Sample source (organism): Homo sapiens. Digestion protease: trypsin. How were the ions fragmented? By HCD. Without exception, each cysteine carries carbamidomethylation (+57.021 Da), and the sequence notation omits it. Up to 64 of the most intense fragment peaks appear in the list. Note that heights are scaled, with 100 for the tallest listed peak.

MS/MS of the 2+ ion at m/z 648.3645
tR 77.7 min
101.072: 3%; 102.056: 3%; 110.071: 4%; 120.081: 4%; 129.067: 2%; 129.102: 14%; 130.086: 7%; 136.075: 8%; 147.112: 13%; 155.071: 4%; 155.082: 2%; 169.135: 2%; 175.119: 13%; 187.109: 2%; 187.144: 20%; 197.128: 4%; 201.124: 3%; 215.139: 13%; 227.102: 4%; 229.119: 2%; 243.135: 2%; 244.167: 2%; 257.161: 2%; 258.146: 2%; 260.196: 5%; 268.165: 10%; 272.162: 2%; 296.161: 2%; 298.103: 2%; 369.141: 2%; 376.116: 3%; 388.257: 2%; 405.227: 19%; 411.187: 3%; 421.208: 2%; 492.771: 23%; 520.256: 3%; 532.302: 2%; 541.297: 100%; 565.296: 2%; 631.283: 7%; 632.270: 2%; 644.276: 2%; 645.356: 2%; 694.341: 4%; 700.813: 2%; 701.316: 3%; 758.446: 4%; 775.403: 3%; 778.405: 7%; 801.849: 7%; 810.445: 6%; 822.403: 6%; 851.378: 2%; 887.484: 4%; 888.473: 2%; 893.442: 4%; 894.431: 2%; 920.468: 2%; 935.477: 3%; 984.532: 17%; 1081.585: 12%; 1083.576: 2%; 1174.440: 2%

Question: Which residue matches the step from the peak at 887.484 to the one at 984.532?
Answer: Spacing 97.048 -> proline (P), residue mass 97.053.

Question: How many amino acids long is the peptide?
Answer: Its length is 11 residues.

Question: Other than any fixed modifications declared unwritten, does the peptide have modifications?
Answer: None to report.

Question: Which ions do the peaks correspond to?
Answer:
- 147.11: y1 +K
- 260.20: y2 +L
- 388.26: y3 +Q
- 645.36: y5 +QE
- 758.45: y6 +L
- 887.48: y7 +E
- 984.53: y8 +P
- 492.77: y8(2+)
- 1081.59: y9 +P
- 541.30: y9(2+)
- 215.14: b2 +TI
- 129.10: y1-18
- 130.09: y1-17
- 197.13: b2-18
- 187.14: a2
- 227.10: int(PE)
- 243.14: int(EL)
- 565.30: int(PPELQ)
- 694.34: int(PPELQE)
- 101.07: Imm-Q
- 102.06: Imm-E

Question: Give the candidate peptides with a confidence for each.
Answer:
* TIPPELQEQLK (firm, 99%)

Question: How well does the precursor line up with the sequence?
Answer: That is an error of +0.9 ppm, since the calculated m/z is 648.3639.

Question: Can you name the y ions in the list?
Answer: y1, y2, y3, y5, y6, y7, y8 and y9.